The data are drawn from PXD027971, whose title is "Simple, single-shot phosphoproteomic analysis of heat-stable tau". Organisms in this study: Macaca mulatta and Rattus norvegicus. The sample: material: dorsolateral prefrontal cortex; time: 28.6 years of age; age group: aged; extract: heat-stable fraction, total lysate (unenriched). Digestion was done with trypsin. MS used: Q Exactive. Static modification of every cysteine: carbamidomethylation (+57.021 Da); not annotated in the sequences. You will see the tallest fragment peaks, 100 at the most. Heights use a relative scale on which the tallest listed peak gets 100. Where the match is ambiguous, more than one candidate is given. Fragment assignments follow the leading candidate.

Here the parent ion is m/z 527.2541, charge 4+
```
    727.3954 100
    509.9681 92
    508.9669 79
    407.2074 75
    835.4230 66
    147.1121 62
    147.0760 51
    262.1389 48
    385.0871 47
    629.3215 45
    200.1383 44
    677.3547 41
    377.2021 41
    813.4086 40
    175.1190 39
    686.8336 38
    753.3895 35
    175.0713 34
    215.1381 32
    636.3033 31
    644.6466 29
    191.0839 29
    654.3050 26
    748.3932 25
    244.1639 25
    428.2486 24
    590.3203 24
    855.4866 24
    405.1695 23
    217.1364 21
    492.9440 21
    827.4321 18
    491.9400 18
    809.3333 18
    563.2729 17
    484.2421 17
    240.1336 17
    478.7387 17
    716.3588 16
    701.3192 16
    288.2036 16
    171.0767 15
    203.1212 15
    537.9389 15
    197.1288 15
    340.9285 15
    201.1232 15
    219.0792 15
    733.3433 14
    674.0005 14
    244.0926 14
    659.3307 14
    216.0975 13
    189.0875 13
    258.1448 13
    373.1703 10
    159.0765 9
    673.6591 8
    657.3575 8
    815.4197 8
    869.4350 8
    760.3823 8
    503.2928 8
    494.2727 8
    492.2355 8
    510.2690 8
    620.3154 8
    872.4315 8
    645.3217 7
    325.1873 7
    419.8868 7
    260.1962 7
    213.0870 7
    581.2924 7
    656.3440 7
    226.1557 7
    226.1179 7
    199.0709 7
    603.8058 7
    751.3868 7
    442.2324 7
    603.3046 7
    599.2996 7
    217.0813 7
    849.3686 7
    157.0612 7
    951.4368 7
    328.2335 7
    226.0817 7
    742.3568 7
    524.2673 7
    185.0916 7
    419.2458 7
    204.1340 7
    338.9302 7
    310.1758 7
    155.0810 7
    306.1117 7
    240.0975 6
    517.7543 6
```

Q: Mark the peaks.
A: 147.0760: a2; 147.1121: y1; 157.0612: b2-H2O; 175.0713: b2; 244.0926: b3-H2O; 262.1389: y2; 373.1703: y3-H2O; 419.8868: y11(3+); 492.2355: y4; 563.2729: y5; 620.3154: y11-H2O(2+); 629.3215: y11(2+); 644.6466: y17(3+); 673.6591: y18(3+); 686.8336: y12(2+); 849.3686: b8; 872.4315: y15(2+)

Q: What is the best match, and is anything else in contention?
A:
- SSSTDQKDSRPPEKATEDK	0.99

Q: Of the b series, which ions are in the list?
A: b2 and b8.

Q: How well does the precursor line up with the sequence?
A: Error 0.0 ppm vs. calculated m/z 527.2541.

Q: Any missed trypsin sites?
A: Cleavage was missed after K7 and K14, for a total of 2.

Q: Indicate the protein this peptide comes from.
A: Neurofilament heavy polypeptide (NEFH, A0A5F7ZGF5, Macaca mulatta), residues 994 to 1012.